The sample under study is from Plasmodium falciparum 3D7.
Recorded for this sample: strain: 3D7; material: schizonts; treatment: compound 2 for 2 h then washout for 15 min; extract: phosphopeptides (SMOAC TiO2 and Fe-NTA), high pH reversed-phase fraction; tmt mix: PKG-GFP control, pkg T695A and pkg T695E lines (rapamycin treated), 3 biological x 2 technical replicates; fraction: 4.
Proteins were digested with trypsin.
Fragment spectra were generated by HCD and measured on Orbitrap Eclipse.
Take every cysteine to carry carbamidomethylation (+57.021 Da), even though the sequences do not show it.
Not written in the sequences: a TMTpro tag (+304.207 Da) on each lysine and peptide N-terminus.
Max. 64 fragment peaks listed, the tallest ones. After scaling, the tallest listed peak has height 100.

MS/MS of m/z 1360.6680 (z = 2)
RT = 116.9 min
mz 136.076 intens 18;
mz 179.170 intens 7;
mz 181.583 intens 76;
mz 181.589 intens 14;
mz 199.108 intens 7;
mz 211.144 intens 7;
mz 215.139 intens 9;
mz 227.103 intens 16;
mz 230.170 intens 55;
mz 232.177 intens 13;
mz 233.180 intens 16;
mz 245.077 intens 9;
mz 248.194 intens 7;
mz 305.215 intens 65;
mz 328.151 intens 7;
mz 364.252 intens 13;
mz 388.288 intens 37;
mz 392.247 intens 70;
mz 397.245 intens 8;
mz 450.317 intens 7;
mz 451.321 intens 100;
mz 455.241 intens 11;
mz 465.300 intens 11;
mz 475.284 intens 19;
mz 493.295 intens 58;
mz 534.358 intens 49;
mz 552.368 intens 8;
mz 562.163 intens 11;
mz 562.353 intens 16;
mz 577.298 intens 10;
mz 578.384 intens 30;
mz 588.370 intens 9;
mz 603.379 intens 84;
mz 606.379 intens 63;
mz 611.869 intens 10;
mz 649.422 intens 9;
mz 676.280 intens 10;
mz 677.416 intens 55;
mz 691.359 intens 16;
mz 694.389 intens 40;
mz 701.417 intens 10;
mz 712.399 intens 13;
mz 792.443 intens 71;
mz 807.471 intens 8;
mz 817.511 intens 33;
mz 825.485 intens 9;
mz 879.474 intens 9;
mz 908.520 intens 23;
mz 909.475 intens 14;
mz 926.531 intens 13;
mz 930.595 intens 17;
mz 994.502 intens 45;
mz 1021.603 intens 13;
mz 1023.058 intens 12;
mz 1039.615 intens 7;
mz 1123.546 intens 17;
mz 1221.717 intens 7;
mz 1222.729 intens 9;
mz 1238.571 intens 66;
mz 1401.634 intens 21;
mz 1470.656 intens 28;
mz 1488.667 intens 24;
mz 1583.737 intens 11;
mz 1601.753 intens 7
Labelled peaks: 451.321 (y1 +K); 552.368 (y2 +T); 712.399 (y3 +C); 825.485 (y4 +L); 392.247 (b1 +S); 493.295 (b2 +T); 606.379 (b3 +L); 677.416 (b4 +A); 792.443 (b5 +D); 879.474 (b6 +S); 994.502 (b7 +D); 1123.546 (b8 +E); 1238.571 (b9 +D); 1401.634 (b10 +Y); 1488.667 (b11 +S); 1601.753 (b12 +I); 534.358 (y2-18); 694.389 (y3-18); 807.471 (y4-18); 908.520 (y5-98); 1021.603 (y6-98); 1221.717 (y8-98); 475.284 (b2-18); 588.370 (b3-18); 1470.656 (b11-18); 1583.737 (b12-18); 364.252 (a1); 465.300 (a2); 578.384 (a3); 649.422 (a4); 215.139 (internal TL); 245.077 (internal DE); 136.076 (Imm-Y); 305.215 (intact tag); 1222.729 (y8-98 M+1)
Interpretation: STLADSDEDYSIIT[Phospho]LCTK, probability 0.55 or STLADSDEDYSIITLCT[Phospho]K, probability 0.45
Source protein: Calcium-dependent protein kinase 5 (CDPK5, A0A5K1K8H0)
Location: 38-55
Species: Plasmodium falciparum